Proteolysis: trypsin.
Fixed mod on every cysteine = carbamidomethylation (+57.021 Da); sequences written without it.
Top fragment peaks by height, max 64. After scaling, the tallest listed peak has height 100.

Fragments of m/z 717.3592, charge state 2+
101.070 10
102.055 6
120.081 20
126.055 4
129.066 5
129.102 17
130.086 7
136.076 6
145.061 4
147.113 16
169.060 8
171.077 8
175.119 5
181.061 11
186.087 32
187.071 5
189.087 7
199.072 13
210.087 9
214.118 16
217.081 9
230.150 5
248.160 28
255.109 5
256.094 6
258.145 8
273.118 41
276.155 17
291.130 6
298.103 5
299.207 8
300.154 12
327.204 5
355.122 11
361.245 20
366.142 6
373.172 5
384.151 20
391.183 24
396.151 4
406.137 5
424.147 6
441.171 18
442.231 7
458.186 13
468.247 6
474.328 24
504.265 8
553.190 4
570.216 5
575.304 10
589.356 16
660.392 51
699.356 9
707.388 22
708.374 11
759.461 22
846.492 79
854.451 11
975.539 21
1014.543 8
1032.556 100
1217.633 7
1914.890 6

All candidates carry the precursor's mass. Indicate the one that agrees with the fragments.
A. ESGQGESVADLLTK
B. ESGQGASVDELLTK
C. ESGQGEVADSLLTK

Which one? A, ESGQGESVADLLTK. Counting the matched b and y ions gives 12 for A, 8 for B and 9 for C.

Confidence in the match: secure, 99%
Assignments: y10 = 1032.556; y8 = 846.492; y6 = 660.392; int. SGQ = 273.118; int. GQ = 186.087; y2 = 248.160; y4 = 474.328; y7 = 759.461; y9 = 975.539; y3 = 361.245; b4-H2O = 384.151; b5-H2O = 441.171; y1-H2O = 129.102; y1 = 147.113; y5 = 589.356; b2-H2O = 199.072; int. ADL = 300.154; Q immonium = 101.070; b2 = 217.081; int. SVA = 258.145; y10-H2O = 1014.543; int. GE-H2O = 169.060; a2 = 189.087; y1-NH3 = 130.086; y12 = 1217.633; a1 = 102.055; b3-H2O = 256.094; y2-H2O = 230.150; b6-H2O = 570.216; int. GESV = 373.172; int. SGQ-H2O = 255.109; int. GE = 187.071; int. SG = 145.061